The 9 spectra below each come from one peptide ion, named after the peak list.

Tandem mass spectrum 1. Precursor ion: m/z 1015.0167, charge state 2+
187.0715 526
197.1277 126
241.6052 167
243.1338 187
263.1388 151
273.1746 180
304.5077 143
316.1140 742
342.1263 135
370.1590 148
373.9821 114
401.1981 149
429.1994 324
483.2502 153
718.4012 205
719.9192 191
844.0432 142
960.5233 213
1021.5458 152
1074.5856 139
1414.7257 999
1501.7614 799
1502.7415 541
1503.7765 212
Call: GEELVSPEDLLEWLRPF
Confidence: 99%
Mods: none
Chemical formula: C94H141N21O29
Bonds covered: 8 of 16
Fragment assignments: 187.0715 b_2; 243.1338 int EL; 263.1388 y_2; 316.1140 b_3; 342.1263 int PED; 429.1994 b_4; 718.4012 y_5; 960.5233 y_7; 1414.7257 y_11; 1501.7614 y_12

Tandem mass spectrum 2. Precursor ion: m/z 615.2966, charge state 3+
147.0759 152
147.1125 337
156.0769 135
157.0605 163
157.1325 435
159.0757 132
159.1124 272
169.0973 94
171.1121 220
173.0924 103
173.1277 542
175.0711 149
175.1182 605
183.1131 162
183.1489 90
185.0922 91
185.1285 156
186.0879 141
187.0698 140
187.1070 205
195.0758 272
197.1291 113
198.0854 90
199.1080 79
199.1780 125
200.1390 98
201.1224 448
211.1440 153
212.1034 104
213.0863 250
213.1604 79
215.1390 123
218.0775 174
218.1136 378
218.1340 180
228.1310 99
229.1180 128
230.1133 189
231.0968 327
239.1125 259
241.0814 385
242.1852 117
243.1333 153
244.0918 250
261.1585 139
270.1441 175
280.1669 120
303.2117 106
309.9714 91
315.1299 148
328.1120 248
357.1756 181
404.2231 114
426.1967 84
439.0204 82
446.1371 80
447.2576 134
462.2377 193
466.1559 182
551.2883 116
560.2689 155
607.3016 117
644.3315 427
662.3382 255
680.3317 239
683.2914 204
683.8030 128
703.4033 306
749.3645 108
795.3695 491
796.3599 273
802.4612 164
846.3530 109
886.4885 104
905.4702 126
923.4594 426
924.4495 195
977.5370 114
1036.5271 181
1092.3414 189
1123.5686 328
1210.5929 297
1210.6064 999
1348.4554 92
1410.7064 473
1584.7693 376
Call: EESSSISSLKDEFTQR picked at isotope +1
Confidence: 99%
Mods: none
Chemical formula: C76H123N21O32
Bonds covered: 13 of 15
Fragment assignments: 175.1182 y_1; 231.0968 a_2; 241.0814 b_2-H2O; 328.1120 b_3-H2O; 404.2231 y_3; 462.2377 y_7^2; 551.2883 y_4; 662.3382 y_11^2; 680.3317 y_5; 749.3645 y_13^2; 795.3695 y_6; 923.4594 y_7; 1036.5271 y_8; 1123.5686 y_9; 1210.6064 y_10; 1410.7064 y_12; 1584.7693 y_14

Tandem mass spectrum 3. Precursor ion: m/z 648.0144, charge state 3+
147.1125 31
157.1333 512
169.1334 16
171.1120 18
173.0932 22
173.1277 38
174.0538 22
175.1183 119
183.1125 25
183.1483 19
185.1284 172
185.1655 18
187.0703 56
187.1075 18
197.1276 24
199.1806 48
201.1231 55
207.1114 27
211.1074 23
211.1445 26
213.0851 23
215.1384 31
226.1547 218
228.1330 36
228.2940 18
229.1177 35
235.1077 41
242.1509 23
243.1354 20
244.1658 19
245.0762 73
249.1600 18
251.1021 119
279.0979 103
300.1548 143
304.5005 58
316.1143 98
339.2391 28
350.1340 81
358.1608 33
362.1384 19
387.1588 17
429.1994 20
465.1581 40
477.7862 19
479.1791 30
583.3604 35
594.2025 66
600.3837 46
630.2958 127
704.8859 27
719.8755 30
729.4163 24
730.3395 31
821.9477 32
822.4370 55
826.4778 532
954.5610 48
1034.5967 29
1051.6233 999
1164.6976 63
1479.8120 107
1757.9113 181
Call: ALDYADELPKPEQLAIR
Confidence: 99%
Mods: none
Chemical formula: C87H140N22O28
Bonds covered: 11 of 16
Fragment assignments: 157.1333 a_2; 175.1183 y_1; 183.1483 int LP-CO; 185.1284 b_2; 187.0703 int AD; 201.1231 int LD-CO; 207.1114 int YA-CO; 211.1445 int LP; 215.1384 int EL-CO; 226.1547 int PK; 229.1177 int LD; 235.1077 int YA; 242.1509 int QL; 243.1354 int EL; 245.0762 int DE; 251.1021 int DY-CO; 279.0979 int DY; 300.1548 b_3; 316.1143 int ADE; 339.2391 int LPK; 350.1340 int DYA; 358.1608 int DEL; 429.1994 int ADEL; 465.1581 int DYAD; 477.7862 y_8^2; 479.1791 int YADE; 583.3604 y_5-NH3; 600.3837 y_5; 704.8859 y_12^2; 729.4163 y_6; 821.9477 y_14^2; 826.4778 y_7; 954.5610 y_8; 1034.5967 y_9-NH3; 1051.6233 y_9; 1164.6976 y_10; 1479.8120 y_13; 1757.9113 y_15

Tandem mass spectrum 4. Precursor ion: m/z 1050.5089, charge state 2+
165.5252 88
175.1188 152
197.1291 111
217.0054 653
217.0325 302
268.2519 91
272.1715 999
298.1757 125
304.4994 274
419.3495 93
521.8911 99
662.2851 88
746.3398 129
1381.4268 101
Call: PVTAYDGFVQYIPFDDPR
Confidence: 90%
Mods: none
Chemical formula: C99H138N22O29
Bonds covered: 5 of 17
Fragment assignments: 175.1188 y_1; 197.1291 b_2; 272.1715 y_2; 298.1757 b_3; 746.3398 y_6

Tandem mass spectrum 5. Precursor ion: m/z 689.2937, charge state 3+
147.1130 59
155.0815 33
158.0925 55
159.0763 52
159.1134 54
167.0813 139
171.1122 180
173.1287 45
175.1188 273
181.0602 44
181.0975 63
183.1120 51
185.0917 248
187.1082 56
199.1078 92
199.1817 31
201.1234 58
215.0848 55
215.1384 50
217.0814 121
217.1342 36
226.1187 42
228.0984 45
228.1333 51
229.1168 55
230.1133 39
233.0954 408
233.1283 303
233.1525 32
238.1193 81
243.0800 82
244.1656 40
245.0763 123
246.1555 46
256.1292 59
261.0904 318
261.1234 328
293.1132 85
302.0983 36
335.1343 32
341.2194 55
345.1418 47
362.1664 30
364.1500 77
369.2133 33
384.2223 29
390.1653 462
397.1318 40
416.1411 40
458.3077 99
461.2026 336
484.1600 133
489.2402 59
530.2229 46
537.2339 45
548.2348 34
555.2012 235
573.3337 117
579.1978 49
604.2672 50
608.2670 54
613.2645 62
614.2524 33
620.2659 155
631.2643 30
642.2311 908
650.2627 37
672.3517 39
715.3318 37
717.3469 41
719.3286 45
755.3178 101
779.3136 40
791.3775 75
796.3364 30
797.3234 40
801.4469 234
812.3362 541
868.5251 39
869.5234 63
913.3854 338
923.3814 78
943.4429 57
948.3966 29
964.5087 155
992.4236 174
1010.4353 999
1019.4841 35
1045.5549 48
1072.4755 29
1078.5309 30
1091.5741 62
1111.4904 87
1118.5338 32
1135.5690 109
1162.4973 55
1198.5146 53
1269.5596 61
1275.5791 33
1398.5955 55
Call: EMFPYEASTPTGISASC[Cysteinyl]R
Confidence: 90%
Mods: cysteinylation on C17
Chemical formula: C86H132N22O31S3
Bonds covered: 14 of 17
Fragment assignments: 158.0925 y_1-NH3; 159.0763 int AS; 171.1122 int GI; 173.1287 int IS-CO; 175.1188 y_1; 181.0975 int TP-H2O; 183.1120 int IS-H2O; 199.1078 int TP; 201.1234 int IS; 233.0954 a_2; 233.1283 int PY-CO; 238.1193 int PTG-H2O; 243.0800 b_2-H2O; 256.1292 int PTG; 261.0904 b_2; 261.1234 int PY; 293.1132 int YE; 364.1500 int YEA; 369.2133 int PTGI; 390.1653 int PYE; 397.1318 y_2; 461.2026 int PYEA; 484.1600 y_3; 537.2339 int FPYE; 548.2348 int PYEAS; 555.2012 y_4; 642.2311 y_5; 650.2627 b_5-H2O; 755.3178 y_6; 779.3136 b_6-H2O; 797.3234 b_6; 812.3362 y_7; 913.3854 y_8; 992.4236 y_9-H2O; 1010.4353 y_9; 1111.4904 y_10; 1198.5146 y_11; 1269.5596 y_12; 1398.5955 y_13

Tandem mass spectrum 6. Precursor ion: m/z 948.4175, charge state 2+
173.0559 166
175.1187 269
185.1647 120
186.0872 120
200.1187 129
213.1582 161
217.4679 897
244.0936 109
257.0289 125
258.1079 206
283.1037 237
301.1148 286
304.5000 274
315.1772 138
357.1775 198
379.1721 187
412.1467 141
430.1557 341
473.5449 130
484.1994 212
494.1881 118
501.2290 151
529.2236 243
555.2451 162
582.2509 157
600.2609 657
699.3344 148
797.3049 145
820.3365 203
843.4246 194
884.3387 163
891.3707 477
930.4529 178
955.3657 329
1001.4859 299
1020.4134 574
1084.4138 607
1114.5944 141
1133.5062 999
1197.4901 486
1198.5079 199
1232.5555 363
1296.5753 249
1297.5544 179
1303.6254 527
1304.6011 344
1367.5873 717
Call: N[Deamidated]GQEVAVLEASSSEDM[Oxidation]GR
Confidence: 98%
Mods: deamidation on N1 and oxidation on M16
Chemical formula: C74H122N22O34S
Bonds covered: 12 of 17
Fragment assignments: 173.0559 b_2; 175.1187 y_1; 185.1647 int VL-CO; 186.0872 int GQ; 213.1582 int VL; 258.1079 int QE; 283.1037 b_3-H2O; 301.1148 b_3; 315.1772 y_3-CH4SO; 357.1775 int QEV; 379.1721 y_3; 412.1467 b_4-H2O; 430.1557 b_4; 501.2290 a_5; 529.2236 b_5; 582.2509 b_6-H2O; 600.2609 b_6; 699.3344 b_7; 797.3049 y_7; 820.3365 y_8-CH4SO; 884.3387 y_8; 955.3657 y_9; 1020.4134 y_10-CH4SO; 1084.4138 y_10; 1133.5062 y_11-CH4SO; 1197.4901 y_11; 1296.5753 y_12; 1367.5873 y_13

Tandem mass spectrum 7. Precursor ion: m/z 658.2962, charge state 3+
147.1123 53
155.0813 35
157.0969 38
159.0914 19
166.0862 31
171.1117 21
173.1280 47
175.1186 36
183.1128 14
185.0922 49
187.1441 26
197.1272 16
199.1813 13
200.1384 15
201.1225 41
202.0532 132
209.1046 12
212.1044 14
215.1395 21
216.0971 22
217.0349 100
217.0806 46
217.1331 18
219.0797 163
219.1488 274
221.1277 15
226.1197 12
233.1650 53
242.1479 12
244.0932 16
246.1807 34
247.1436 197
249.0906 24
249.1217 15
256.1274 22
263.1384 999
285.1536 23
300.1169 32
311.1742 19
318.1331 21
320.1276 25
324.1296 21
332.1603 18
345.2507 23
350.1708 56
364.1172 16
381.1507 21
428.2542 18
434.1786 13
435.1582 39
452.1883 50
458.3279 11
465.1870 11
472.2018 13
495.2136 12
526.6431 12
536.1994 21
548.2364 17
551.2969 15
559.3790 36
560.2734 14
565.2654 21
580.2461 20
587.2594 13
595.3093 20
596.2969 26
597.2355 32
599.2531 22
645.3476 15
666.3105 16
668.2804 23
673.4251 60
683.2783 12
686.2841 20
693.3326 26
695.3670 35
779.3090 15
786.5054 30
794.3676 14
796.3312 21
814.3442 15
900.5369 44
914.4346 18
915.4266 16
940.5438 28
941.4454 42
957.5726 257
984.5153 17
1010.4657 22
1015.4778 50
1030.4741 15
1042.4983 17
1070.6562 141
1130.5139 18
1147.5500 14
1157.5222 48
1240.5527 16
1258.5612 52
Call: AM[Oxidation]TDTFTLQAHDQFSPF
Confidence: 99%
Mods: oxidation on M2
Chemical formula: C88H125N21O29S
Bonds covered: 7 of 16
Fragment assignments: 155.0813 b_2-CH4SO; 166.0862 y_1; 219.0797 b_2; 256.1274 b_3-CH4SO; 263.1384 y_2; 320.1276 b_3; 324.1296 int AHD; 332.1603 y_3-H2O; 350.1708 y_3; 364.1172 int M[Oxidation]TD; 381.1507 int HDQ; 435.1582 b_4; 452.1883 int QAHD; 472.2018 b_5-CH4SO; 536.1994 b_5

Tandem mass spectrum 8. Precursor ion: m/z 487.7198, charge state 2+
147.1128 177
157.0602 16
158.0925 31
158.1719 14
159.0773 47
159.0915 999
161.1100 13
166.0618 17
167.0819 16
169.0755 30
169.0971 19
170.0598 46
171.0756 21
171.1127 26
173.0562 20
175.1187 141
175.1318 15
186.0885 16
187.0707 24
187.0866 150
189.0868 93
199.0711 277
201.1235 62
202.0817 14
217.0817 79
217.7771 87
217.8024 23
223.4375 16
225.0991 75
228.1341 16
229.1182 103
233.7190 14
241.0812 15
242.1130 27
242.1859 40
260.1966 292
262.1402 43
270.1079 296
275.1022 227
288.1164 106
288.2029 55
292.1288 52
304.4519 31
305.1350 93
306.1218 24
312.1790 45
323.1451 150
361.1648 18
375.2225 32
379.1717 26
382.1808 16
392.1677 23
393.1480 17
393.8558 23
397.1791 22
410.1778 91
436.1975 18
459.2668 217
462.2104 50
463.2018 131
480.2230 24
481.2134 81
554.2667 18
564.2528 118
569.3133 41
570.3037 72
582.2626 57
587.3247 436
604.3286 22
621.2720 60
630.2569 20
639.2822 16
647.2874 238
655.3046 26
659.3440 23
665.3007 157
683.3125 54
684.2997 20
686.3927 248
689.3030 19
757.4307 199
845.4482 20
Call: NAHSATTWS
Confidence: 99%
Mods: none
Chemical formula: C41H59N13O15
Bonds covered: 6 of 8
Fragment assignments: 158.0925 a_2; 159.0915 imm. W; 186.0885 b_2; 292.1288 y_2; 305.1350 b_3-H2O; 306.1218 b_3-NH3; 323.1451 b_3; 382.1808 a_4; 392.1677 b_4-H2O; 393.1480 b_4-NH3; 410.1778 b_4; 463.2018 b_5-H2O; 481.2134 b_5; 554.2667 a_6; 564.2528 b_6-H2O; 582.2626 b_6; 665.3007 b_7-H2O; 683.3125 b_7

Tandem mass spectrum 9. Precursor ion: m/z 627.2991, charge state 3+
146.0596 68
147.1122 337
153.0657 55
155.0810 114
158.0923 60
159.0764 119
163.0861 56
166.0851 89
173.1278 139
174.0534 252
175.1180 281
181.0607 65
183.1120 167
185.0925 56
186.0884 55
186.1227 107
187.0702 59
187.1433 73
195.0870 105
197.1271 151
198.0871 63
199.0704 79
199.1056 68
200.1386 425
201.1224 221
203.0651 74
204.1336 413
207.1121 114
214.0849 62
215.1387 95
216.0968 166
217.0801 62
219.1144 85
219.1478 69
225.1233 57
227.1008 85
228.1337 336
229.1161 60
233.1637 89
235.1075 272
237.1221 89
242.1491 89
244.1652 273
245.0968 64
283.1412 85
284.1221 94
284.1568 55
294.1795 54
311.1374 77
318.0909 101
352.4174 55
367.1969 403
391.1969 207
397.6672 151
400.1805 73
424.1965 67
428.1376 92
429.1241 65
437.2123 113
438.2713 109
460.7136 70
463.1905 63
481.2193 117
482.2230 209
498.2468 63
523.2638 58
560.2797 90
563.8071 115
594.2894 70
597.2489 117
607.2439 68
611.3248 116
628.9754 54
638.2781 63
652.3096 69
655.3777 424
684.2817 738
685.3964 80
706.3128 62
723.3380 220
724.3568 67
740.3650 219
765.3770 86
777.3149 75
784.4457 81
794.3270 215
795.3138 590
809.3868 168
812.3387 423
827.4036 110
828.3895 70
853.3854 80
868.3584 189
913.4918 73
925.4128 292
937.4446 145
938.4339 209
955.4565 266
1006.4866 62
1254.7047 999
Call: W[Trp->Kynurenin]LHGLESQIQSDDYGK
Confidence: 90%
Mods: oxidation to kynurenine on W1
Chemical formula: C82H122N22O29
Bonds covered: 12 of 15
Fragment assignments: 147.1122 y_1; 163.0861 a_1; 186.1227 y_2-H2O; 204.1336 y_2; 318.0909 int SDD; 367.1969 y_3; 397.6672 y_7-H2O^2; 437.2123 int HGLE; 482.2230 y_4; 498.2468 b_4; 597.2489 y_5; 611.3248 b_5; 684.2817 y_6; 740.3650 b_6; 794.3270 y_7-H2O; 795.3138 y_7-NH3; 809.3868 b_7-H2O; 812.3387 y_7; 827.4036 b_7; 925.4128 y_8; 937.4446 b_8-H2O; 938.4339 b_8-NH3; 955.4565 b_8

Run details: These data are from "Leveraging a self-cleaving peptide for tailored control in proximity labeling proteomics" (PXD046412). Source species: Homo sapiens. The peptides result from digestion with trypsin. Acquisition was done on Q Exactive HF. These are deconvoluted peaks, so an ion of higher charge, the precursor included, can appear at its 1+ m/z.